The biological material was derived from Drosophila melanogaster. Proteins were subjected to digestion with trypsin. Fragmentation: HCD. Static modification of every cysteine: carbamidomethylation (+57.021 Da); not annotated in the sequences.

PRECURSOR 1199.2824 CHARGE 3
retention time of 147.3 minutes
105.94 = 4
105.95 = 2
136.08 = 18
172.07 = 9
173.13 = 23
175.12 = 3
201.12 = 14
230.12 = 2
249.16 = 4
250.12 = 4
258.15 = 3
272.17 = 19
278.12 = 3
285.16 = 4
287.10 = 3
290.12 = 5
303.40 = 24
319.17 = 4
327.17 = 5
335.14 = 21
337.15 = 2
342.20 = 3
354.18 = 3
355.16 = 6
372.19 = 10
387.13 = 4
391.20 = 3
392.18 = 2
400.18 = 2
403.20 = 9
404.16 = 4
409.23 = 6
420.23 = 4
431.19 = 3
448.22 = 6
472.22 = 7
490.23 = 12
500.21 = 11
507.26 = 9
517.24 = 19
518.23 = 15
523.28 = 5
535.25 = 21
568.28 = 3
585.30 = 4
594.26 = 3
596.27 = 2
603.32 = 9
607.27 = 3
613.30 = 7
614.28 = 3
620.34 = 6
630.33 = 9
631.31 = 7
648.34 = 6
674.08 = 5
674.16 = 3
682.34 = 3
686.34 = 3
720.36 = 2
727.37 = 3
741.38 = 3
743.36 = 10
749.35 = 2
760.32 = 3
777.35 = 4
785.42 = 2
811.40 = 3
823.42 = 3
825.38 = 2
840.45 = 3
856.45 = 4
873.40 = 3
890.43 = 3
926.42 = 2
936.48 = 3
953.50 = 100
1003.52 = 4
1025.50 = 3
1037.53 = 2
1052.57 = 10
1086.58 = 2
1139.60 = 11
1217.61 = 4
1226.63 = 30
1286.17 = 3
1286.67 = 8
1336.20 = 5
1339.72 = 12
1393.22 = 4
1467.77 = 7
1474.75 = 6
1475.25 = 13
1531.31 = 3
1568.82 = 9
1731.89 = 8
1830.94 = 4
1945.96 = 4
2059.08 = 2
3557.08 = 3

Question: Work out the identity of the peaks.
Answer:
- 953.50: y(8)
- 1226.63: y(11)
- 173.13: a(2)
- 335.14: int(GNY)
- 535.25: b(5)
- 517.24: b(5)-H2O
- 272.17: y(2)
- 136.08: imm Y
- 518.23: b(5)-NH3
- 201.12: b(2)
- 1475.25: y(26)^2+i
- 1339.72: y(12)
- 1139.60: y(10)
- 372.19: b(4)
- 1052.57: y(9)
- 743.36: y(6)
- 1568.82: y(14)
- 507.26: a(5)
- 630.33: b(6)-H2O
- 172.07: int(GN)
- 1731.89: y(15)
- 1286.67: y(23)^2+i
- 631.31: b(6)-NH3
- 1467.77: y(13)
- 448.22: int(IGNY)
- 355.16: b(4)-NH3
- 620.34: a(6)
- 409.23: y(3)
- 1474.75: y(26)^2
- 648.34: b(6)
- 523.28: y(4)
- 250.12: int(NY-CO)
- 1830.94: y(16)
- 856.45: y(7)
- 1393.22: y(25)^2
- 1945.96: y(17)
- 285.16: int(IGN)
- 258.15: b(3)
- 686.34: y(5)
- 278.12: int(NY)
- 391.20: int(NYI)
- 936.48: y(8)-NH3
- 1025.50: b(9)
- 811.40: b(7)
- 1286.17: y(23)^2
- 342.20: int(LLD)
- 287.10: int(DGN)
- 354.18: b(4)-H2O
- 175.12: y(1)
- 1531.31: y(27)^2
- 400.18: int(DGNI)
- 230.12: int(TQ)
- 2059.08: y(18)
- 392.18: int(IYD)
- 926.42: b(8)
- 1086.58: y(19)^2

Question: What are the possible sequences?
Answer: SIGNYIYDVDGNILLDVYTQISSVPLGYNHPR [0.99]

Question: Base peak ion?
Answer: The peak at m/z 953.50 is assigned to y(8), which represents the last 8 residues (PLGYNHPR), charge 1+.

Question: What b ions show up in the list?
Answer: b2, b3, b4, b5, b6, b7, b8 and b9.

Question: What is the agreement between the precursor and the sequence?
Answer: Theoretical m/z 1199.2738; mass error +7.2 ppm.

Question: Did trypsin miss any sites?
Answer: There are none.